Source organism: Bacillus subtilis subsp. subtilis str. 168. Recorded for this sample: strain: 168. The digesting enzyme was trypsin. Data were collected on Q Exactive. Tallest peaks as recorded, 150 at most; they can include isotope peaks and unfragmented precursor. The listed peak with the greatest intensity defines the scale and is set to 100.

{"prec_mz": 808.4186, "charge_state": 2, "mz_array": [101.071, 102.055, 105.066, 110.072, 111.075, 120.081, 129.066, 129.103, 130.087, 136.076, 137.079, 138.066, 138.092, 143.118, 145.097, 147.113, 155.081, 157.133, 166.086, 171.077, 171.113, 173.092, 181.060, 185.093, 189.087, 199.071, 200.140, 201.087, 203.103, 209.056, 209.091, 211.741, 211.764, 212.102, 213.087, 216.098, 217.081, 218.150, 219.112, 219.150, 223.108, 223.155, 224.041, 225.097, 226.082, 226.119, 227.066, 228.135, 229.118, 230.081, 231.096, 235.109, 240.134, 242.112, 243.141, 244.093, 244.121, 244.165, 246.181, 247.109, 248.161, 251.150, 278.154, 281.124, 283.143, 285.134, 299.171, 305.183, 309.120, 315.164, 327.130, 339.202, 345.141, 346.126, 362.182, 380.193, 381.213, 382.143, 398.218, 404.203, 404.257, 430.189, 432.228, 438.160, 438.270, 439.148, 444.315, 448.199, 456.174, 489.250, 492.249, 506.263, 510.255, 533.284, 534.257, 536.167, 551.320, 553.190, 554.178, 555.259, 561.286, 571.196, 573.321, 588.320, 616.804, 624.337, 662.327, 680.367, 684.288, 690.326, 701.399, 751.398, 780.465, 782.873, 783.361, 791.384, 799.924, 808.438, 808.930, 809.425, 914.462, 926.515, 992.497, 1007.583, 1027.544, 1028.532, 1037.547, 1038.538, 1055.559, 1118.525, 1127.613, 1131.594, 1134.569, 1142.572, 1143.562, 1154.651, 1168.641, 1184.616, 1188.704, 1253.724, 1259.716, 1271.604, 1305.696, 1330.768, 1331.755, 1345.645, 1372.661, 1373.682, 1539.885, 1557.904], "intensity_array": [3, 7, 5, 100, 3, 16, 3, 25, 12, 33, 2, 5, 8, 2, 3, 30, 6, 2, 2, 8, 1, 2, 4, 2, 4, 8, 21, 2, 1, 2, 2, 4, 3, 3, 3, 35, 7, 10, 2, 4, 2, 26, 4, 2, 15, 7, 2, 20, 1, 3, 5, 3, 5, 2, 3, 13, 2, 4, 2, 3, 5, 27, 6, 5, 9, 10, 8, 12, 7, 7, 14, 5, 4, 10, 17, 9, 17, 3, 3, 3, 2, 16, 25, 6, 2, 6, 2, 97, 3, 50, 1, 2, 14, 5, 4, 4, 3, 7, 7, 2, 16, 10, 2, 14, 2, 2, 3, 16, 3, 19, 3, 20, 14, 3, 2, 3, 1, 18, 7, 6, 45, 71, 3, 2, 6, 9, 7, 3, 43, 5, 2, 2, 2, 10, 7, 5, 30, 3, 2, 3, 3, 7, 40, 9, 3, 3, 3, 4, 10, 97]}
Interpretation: YFHIEPQIVGPGMK
Confidence: almost certain, 99%
PTMs: none
Calculated mass: 1614.8228 Da
Share of listed intensity explained: 51%
Species: Bacillus subtilis
Residues the ladder does not order: Y1-F2, P6-Q7, P11-G12
Peak identities:
m/z 101.071: imm(Q)
m/z 102.055: imm(E)
m/z 110.072: imm(H)
m/z 111.075: imm(H) isotope
m/z 120.081: imm(F)
m/z 129.103: y1-H2O
m/z 130.087: y1-NH3
m/z 136.076: imm(Y)
m/z 137.079: imm(Y) isotope
m/z 147.113: y1
m/z 155.081: int. GP
m/z 212.102: int. GPG
m/z 223.155: int. HI-CO
m/z 226.119: int. PQ
m/z 251.150: int. HI
m/z 278.154: y2
m/z 283.143: a2
m/z 285.134: int. FH
m/z 339.202: int. PQI
m/z 362.182: int. HIE-H2O
m/z 380.193: int. HIE
m/z 398.218: int. FHI
m/z 430.189: b3-H2O
m/z 432.228: y4
m/z 438.270: int. PQIV
m/z 448.199: b3
m/z 489.250: y5
m/z 533.284: a4
m/z 561.286: b4
m/z 588.320: y6
m/z 662.327: a5
m/z 690.326: b5
m/z 701.399: y7
m/z 926.515: y9
m/z 1037.547: y10-H2O
m/z 1055.559: y10
m/z 1168.641: y11
m/z 1184.616: b10
m/z 1305.696: y12